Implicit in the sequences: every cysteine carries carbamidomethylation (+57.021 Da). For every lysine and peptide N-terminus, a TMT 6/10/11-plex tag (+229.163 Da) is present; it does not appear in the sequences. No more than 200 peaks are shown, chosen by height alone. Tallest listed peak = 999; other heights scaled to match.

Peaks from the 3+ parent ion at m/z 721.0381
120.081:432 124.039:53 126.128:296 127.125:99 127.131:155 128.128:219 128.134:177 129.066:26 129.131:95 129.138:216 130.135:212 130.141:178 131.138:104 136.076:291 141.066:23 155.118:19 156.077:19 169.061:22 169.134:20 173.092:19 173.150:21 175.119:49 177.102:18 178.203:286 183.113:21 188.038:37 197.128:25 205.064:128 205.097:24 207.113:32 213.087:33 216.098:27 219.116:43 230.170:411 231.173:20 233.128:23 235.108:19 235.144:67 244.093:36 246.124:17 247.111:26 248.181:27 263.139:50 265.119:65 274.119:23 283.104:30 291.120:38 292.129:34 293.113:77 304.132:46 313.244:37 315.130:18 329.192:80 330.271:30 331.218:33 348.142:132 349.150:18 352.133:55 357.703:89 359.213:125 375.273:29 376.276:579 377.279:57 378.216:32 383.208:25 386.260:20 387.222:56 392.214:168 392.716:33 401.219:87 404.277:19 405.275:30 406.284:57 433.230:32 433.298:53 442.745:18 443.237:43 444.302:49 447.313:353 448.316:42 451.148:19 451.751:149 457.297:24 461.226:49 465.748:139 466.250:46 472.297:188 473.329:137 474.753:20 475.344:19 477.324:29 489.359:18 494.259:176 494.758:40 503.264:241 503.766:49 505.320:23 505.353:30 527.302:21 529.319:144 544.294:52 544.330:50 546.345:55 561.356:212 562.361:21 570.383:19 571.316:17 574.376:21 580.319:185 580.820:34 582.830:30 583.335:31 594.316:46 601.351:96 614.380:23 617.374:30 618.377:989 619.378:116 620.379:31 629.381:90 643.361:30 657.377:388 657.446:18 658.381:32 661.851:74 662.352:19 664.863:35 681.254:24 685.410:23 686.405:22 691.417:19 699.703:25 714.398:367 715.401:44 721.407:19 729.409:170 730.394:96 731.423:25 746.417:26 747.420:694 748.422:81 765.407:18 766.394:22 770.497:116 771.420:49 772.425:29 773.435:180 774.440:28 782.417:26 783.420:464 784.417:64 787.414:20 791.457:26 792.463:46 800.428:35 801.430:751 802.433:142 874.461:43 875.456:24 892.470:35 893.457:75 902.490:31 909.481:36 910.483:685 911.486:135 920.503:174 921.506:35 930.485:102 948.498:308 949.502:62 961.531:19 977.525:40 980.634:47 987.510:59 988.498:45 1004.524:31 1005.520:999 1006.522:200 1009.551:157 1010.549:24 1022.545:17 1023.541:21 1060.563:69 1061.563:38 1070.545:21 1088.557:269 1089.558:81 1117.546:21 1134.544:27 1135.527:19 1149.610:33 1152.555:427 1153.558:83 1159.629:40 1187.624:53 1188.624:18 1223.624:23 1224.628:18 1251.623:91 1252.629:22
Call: ELGQGSFGM[+15.9949]VYEGNAK [0.99]
Chemical formula: C89[13C]8H151N21[15N]2O30S; Monoisotopic mass: 2160.0927 Da; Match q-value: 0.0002; Taxon: Mus musculus
Assigned peaks: [(1005.520, "b8"), (618.377, "y4"), (801.430, "b6"), (747.420, "y5"), (910.483, "y6"), (376.276, "y1"), (783.420, "b6-H2O"), (120.081, "imm F"), (1152.555, "b9"), (230.170, "cleaved tag"), (657.377, "b4"), (714.398, "b5"), (447.313, "y2"), (948.498, "b7"), (126.128, "reporter"), (136.076, "imm Y"), (1088.557, "b9-CH4SO"), (128.128, "reporter"), (129.138, "reporter"), (561.356, "y3"), (130.135, "reporter"), (1006.522, "b8 13C"), (472.297, "b2"), (773.435, "a6"), (130.141, "reporter"), (128.134, "reporter"), (920.503, "a7"), (729.409, "y5-H2O"), (1009.551, "y7"), (127.131, "reporter"), (529.319, "b3"), (802.433, "b6 13C"), (911.486, "y6 13C"), (205.064, "GM[+15.9949] internal"), (359.213, "b1"), (619.378, "y4 13C"), (131.138, "reporter"), (930.485, "b7-H2O"), (127.125, "reporter"), (601.351, "y4-NH3"), (730.394, "y5-NH3"), (129.131, "reporter"), (1251.623, "b10"), (629.381, "a4"), (1153.558, "b9 13C"), (1089.558, "b9-CH4SO 13C"), (748.422, "y5 13C"), (293.113, "YE internal"), (893.457, "y6-NH3"), (235.144, "VY-CO internal"), (265.119, "YE-CO internal"), (784.417, "b6-H2O 13C"), (949.502, "b7 13C"), (987.510, "b8-H2O"), (377.279, "y1 13C"), (352.133, "FGM[+15.9949] internal"), (1187.624, "b10-CH4SO"), (544.330, "y3-NH3"), (263.139, "VY internal"), (444.302, "a2"), (304.132, "GM[+15.9949]V internal"), (988.498, "b8-NH3"), (715.401, "b5 13C"), (219.116, "M[+15.9949]V-CO internal"), (448.316, "y2 13C"), (977.525, "a8"), (892.470, "y6-H2O"), (921.506, "a7 13C"), (292.129, "GSF internal"), (1149.610, "y9-CH4SO"), (331.218, "a1"), (207.113, "SF-CO internal"), (658.381, "b4 13C"), (620.379, "y4 13C2"), (774.440, "a6 13C"), (1134.544, "b9-H2O"), (247.111, "M[+15.9949]V internal"), (699.703, "prec-CH4SO³⁺"), (205.097, "FG internal"), (1010.549, "y7 13C"), (274.119, "GSF-H2O internal"), (1223.624, "a10"), (686.405, "a5"), (1252.629, "b10 13C"), (562.361, "y3 13C"), (231.173, "cleaved tag 13C"), (1135.527, "b9-NH3"), (235.108, "SF internal"), (177.102, "FG-CO internal"), (1188.624, "b10-CH4SO 13C"), (1224.628, "a10 13C"), (349.150, "GSFG internal")]

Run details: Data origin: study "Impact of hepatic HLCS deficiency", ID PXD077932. The sample was obtained from Mus musculus. Experimental condition: run type: fraction series; material: liver; genotype: Hlcs floxed; time: 24 h fasted; tmt mix: eGFP-injected control and iCre-injected Hlcs liver knockout; fraction: 1. Proteins were proteolysed with trypsin. Instrument and fragmentation method: Orbitrap Fusion Lumos, HCD.